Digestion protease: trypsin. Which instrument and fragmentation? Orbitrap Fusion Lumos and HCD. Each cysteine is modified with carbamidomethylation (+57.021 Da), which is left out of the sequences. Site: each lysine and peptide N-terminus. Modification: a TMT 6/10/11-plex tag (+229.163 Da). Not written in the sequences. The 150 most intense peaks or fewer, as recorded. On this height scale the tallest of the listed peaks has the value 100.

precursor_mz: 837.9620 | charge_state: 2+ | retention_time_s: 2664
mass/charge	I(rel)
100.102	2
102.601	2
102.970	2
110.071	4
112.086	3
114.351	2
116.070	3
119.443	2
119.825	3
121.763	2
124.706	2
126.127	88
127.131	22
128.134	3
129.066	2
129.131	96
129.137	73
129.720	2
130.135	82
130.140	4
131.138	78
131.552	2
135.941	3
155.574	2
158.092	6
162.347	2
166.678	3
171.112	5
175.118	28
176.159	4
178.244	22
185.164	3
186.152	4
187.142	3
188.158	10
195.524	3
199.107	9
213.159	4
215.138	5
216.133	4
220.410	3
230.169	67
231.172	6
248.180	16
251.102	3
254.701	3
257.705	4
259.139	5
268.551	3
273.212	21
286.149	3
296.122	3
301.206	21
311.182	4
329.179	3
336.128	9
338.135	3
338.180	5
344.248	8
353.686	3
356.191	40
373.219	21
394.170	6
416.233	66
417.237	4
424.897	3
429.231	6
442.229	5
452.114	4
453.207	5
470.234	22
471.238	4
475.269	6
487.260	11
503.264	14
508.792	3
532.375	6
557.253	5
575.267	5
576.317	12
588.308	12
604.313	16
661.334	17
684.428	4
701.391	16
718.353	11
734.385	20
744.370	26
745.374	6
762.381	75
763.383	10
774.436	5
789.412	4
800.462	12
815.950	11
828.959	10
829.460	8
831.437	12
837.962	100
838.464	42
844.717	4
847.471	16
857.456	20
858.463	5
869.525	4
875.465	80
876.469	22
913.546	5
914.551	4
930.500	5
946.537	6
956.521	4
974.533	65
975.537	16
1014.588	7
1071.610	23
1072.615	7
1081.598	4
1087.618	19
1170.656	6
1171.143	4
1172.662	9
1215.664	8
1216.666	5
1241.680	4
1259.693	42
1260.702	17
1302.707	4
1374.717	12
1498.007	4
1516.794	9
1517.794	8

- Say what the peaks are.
  112.086 immonium R-NH3 | 126.127 tag reporter | 127.131 tag reporter | 128.134 tag reporter | 129.131 tag reporter | 129.137 tag reporter | 130.135 tag reporter | 130.140 tag reporter | 131.138 tag reporter | 158.092 y1-NH3 | 171.112 int(PT-CO) | 175.118 y1 | 185.164 int(LV-CO) | 187.142 int(TL-CO) | 199.107 int(PT) | 213.159 int(LV) | 215.138 int(TL) | 230.169 whole tag | 231.172 whole tag iso1 | 259.139 y2-NH3 | 273.212 a1 | 301.206 b1 | 329.179 int(ITN) | 356.191 y3-NH3 | 373.219 y3 | 416.233 b2 | 417.237 b2 iso1 | 470.234 y4-NH3 | 471.238 y4-NH3 iso1 | 475.269 a3 | 487.260 y4 | 503.264 b3 | 576.317 a4 | 588.308 y5 | 604.313 b4 | 661.334 b5 | 701.391 y6 | 734.385 a6 | 744.370 b6-H2O | 745.374 b6-H2O iso1 | 762.381 b6 | 763.383 b6 iso1 | 800.462 y7 | 828.959 prec-H2O(2+) | 829.460 prec-H2O(2+) iso1 | 837.962 prec(2+) | 838.464 prec(2+) iso1 | 847.471 a7 | 857.456 b7-H2O | 858.463 b7-H2O iso1 | 875.465 b7 | 876.469 b7 iso1 | 913.546 y8 | 914.551 y8 iso1 | 946.537 a8 | 956.521 b8-H2O | 974.533 b8 | 975.537 b8 iso1 | 1014.588 y9 | 1071.610 y10 | 1072.615 y10 iso1 | 1087.618 b9 | 1170.656 b10-H2O | 1172.662 y11 | 1241.680 y12-H2O | 1259.693 y12 | 1260.702 y12 iso1 | 1302.707 b11 | 1374.717 y13

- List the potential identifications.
  AN(+0.98)STGTLVITNPTR
Certainty: firm

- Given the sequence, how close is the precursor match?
  Theoretical m/z 837.9648; mass error -3.4 ppm.

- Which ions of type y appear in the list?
  y1, y3, y4, y5, y6, y7, y8, y9, y10, y11, y12 and y13.

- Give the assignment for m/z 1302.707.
  The ion observed at m/z 1302.707 is b11. It represents the first 11 residues (ANSTGTLVITN), charge 1+.